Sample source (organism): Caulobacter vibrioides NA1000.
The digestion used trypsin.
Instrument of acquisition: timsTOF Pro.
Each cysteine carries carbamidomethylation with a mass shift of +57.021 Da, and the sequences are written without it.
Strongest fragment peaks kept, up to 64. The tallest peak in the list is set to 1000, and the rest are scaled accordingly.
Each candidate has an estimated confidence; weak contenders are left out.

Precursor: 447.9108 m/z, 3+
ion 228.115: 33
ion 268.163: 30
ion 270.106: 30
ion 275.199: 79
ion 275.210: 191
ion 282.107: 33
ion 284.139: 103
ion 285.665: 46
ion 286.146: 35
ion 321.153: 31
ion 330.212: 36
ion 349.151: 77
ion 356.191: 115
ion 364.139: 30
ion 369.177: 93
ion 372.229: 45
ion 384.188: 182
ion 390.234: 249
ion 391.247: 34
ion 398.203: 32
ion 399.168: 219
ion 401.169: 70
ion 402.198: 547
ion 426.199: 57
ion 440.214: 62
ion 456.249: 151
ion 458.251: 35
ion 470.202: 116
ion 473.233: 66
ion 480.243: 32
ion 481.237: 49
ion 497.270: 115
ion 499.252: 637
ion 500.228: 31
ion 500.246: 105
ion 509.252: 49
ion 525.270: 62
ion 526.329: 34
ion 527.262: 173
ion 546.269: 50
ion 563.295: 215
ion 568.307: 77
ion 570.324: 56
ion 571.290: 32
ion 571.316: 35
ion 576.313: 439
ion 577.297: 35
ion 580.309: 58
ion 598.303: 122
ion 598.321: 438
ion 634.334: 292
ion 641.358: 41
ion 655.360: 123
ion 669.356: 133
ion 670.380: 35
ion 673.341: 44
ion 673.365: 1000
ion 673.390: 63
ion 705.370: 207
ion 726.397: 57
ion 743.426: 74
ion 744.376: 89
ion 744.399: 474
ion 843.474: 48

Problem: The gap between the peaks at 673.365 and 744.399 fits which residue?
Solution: The separation is 71.034, consistent with alanine (A) at residue mass 71.037.

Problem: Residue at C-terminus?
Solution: Lysine (K).

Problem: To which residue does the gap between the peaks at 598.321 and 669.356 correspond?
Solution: The observed gap, 71.035, agrees with the residue mass of alanine (A), 71.037.

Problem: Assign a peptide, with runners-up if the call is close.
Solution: TKGDPVAPWDKK, probability 0.99

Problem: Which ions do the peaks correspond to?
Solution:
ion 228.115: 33 ?
ion 268.163: 30 PVA internal
ion 270.106: 30 GDP internal
ion 275.199: 79 ?
ion 275.210: 191 y2
ion 282.107: 33 ?
ion 284.139: 103 PW internal
ion 285.665: 46 ?
ion 286.146: 35 ?
ion 321.153: 31 ?
ion 330.212: 36 ?
ion 349.151: 77 ?
ion 356.191: 115 ?
ion 364.139: 30 ?
ion 369.177: 93 GDPV internal
ion 372.229: 45 y3-H2O
ion 384.188: 182 b4-H2O
ion 390.234: 249 y3
ion 391.247: 34 ?
ion 398.203: 32 KGDP internal
ion 399.168: 219 PWD internal
ion 401.169: 70 ?
ion 402.198: 547 b4
ion 426.199: 57 ?
ion 440.214: 62 ?
ion 456.249: 151 ?
ion 458.251: 35 ?
ion 470.202: 116 APWD internal
ion 473.233: 66 ?
ion 480.243: 32 ?
ion 481.237: 49 b5-H2O
ion 497.270: 115 ?
ion 499.252: 637 b5
ion 500.228: 31 ?
ion 500.246: 105 ?
ion 509.252: 49 ?
ion 525.270: 62 ?
ion 526.329: 34 ?
ion 527.262: 173 PWDK internal
ion 546.269: 50 ?
ion 563.295: 215 ?
ion 568.307: 77 ?
ion 570.324: 56 a6
ion 571.290: 32 ?
ion 571.316: 35 ?
ion 576.313: 439 y4
ion 577.297: 35 ?
ion 580.309: 58 b6-H2O
ion 598.303: 122 b11++
ion 598.321: 438 b6
ion 634.334: 292 ?
ion 641.358: 41 a7
ion 655.360: 123 y5-H2O
ion 669.356: 133 b7
ion 670.380: 35 ?
ion 673.341: 44 ?
ion 673.365: 1000 y5
ion 673.390: 63 ?
ion 705.370: 207 ?
ion 726.397: 57 y6-H2O
ion 743.426: 74 ?
ion 744.376: 89 ?
ion 744.399: 474 y6
ion 843.474: 48 y7

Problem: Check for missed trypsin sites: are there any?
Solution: missed=2; after K2 and K11.

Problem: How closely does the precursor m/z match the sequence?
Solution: m/z calculated: 447.9102. Resulting error: +1.3 ppm.

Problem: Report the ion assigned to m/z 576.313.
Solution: What appears at m/z 576.313 is y4, namely the last 4 residues (WDKK), charge 1+.

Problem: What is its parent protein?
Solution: Multifunctional fatty acid oxidation complex subunit alpha FadJ (CCNA_00074, A0A0H3C4F3), residues 212 to 223.